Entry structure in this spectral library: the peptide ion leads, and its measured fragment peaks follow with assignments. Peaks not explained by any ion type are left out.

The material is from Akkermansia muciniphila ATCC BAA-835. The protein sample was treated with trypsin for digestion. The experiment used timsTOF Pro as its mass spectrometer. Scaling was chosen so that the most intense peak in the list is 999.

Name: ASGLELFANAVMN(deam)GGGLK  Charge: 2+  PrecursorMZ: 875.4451
1749.877 [999] (p)
1421.721 [61] (y14)
1179.570 [191] (y12)
1073.570 [73] (b11)
1032.516 [219] (y11)
961.478 [382] (y10)
866.918 [127] (p-NH3++)
866.443 [57] (p-H2O++)
847.429 [123] (y9)
789.410 [387] (b8)
761.412 [64] (a8)
718.377 [210] (b7)
711.351 [141] (y14++)
571.307 [344] (b6)
553.294 [134] (b6-H2O)
546.285 [270] (y6)
543.311 [350] (a6)
458.221 [273] (b5)
431.265 [62] (y5)
374.239 [73] (y4)
300.153 [104] (GLE internal)
Match confidence: 0.98

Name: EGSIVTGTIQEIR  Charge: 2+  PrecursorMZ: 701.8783
1402.750 [999] (p)
1129.645 [42] (y10)
1017.570 [200] (y9 isotope)
1016.568 [172] (y9)
917.502 [880] (y8)
899.492 [56] (y8-H2O)
840.442 [47] (b9-H2O)
816.453 [507] (y7)
759.430 [208] (y6)
727.356 [58] (b8-H2O)
692.871 [154] (p-H2O++)
658.387 [137] (y5)
626.308 [35] (b7-H2O)
608.846 [50] (y11++)
587.299 [115] (b6)
569.290 [184] (b6-H2O)
545.303 [133] (y4)
508.792 [43] (y9++)
486.255 [364] (b5)
468.246 [182] (b5-H2O)
458.259 [197] (a5)
417.245 [54] (y3)
387.185 [259] (b4)
369.176 [244] (b4-H2O)
359.192 [196] (a4)
274.105 [120] (b3)
Match confidence: 0.99